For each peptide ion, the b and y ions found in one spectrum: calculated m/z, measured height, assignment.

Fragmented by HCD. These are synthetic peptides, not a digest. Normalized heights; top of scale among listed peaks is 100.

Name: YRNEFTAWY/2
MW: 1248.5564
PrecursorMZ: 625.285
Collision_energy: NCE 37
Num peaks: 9
182.081 53 y1
320.172 8 b2
368.160 13 y2
434.215 6 b3
563.257 36 b4
710.326 18 b5
811.373 53 b6
882.410 100 b7
1068.490 11 b8

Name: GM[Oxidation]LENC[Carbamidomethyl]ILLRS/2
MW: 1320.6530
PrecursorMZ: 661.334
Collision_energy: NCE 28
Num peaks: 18
205.064 100 b2
262.151 44 y2
318.148 25 b3
375.235 42 y3
438.242 2 y7²⁺
447.191 9 b4
488.319 54 y4
559.305 7 y9²⁺
561.234 3 b5
601.403 24 y5
721.264 4 b6
761.434 34 y6
834.348 4 b7
875.477 75 y7
947.432 2 b8
1004.519 61 y8
1060.517 2 b9
1117.603 60 y9

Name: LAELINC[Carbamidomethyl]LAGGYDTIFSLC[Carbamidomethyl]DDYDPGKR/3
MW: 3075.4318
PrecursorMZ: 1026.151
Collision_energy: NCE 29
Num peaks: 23
175.119 23 y1
185.128 25 b2
314.171 49 b3
427.255 32 b4
457.288 100 y4
572.315 9 y5
735.378 13 y6
814.413 6 b7
843.893 5 y14²⁺
850.405 11 y7
927.497 6 b8
965.432 8 y8
998.534 16 b9
1039.960 13 y18²⁺
1075.478 16 y19²⁺
1125.463 23 y9
1132.020 11 y20²⁺
1212.036 11 y21²⁺
1269.057 22 y22²⁺
1275.640 7 b12
1325.579 29 y11
1325.599 29 y23²⁺
1472.647 22 y12

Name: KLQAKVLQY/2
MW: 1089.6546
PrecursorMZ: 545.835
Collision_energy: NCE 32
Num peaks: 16
182.081 64 y1
242.186 36 b2
310.140 61 y2
334.726 5 b6²⁺
370.245 46 b3
391.268 28 b7²⁺
423.224 16 y3
441.282 83 b4
455.298 33 b8²⁺
569.377 63 b5
668.445 76 b6
721.424 67 y6
781.529 100 b7
849.483 87 y7
909.588 25 b8
962.567 70 y8

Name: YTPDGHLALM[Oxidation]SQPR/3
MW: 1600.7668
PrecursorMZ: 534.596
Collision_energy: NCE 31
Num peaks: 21
175.119 1 y1
265.118 21 b2
272.172 8 y2
317.652 1 y5²⁺
374.195 4 y6²⁺
400.230 3 y3
409.713 1 y7²⁺
466.255 1 y8²⁺
487.262 15 y4
534.785 8 y9²⁺
563.295 17 y10²⁺
620.809 11 y11²⁺
634.298 13 y5
669.335 100 y12²⁺
719.859 7 y13²⁺
747.382 13 y6
818.419 26 y7
931.503 15 y8
1068.562 1 y9
1125.583 1 y10
1240.610 1 y11

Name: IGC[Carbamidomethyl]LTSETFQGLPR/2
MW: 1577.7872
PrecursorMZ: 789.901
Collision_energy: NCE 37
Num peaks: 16
171.113 11 b2
175.119 12 y1
272.172 42 y2
331.143 73 b3
385.256 6 y3
442.277 25 y4
444.228 1 b4
570.336 15 y5
717.404 21 y6
818.452 47 y7
947.495 29 y8
1034.526 86 y9
1135.574 100 y10
1248.658 33 y11
1408.689 3 y12
1465.710 11 y13

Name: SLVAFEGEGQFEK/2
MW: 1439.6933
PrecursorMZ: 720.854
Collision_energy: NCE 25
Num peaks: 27
147.113 8 y1
201.123 100 b2
276.155 7 y2
300.192 78 b3
371.229 36 b4
423.224 14 y3
462.209 1 y8²⁺
518.297 10 b5
535.743 16 y9²⁺
551.282 3 y4
571.262 5 y10²⁺
608.304 22 y5
620.796 22 y11²⁺
647.340 8 b6
677.338 1 y12²⁺
704.361 2 b7
737.346 10 y6
794.368 78 y7
833.404 3 b8
890.425 1 b9
923.411 62 y8
1018.484 2 b10
1070.479 85 y9
1141.516 98 y10
1165.552 2 b11
1240.584 25 y11
1294.595 2 b12

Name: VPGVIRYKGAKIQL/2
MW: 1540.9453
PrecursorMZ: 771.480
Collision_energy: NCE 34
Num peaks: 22
132.102 9 y1
197.128 42 b2
254.150 27 b3
260.160 42 y2
353.218 10 b4
373.245 14 y3
466.302 7 b5
501.340 14 y4
585.361 74 b11²⁺
622.404 15 b6
629.398 7 y6
641.903 93 b12²⁺
705.933 100 b13²⁺
721.946 81 y13²⁺
913.562 33 b8
1041.620 33 b10
1076.657 10 y9
1169.715 94 b11
1189.742 11 y10
1282.799 51 b12
1345.831 29 y12
1442.884 10 y13

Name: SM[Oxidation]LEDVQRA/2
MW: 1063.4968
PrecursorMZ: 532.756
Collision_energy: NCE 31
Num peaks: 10
235.075 52 b2
246.156 5 y2
348.159 10 b3
374.215 8 y3
473.283 18 y4
477.201 3 b4
588.310 30 y5
592.228 2 b5
717.353 54 y6
830.437 100 y7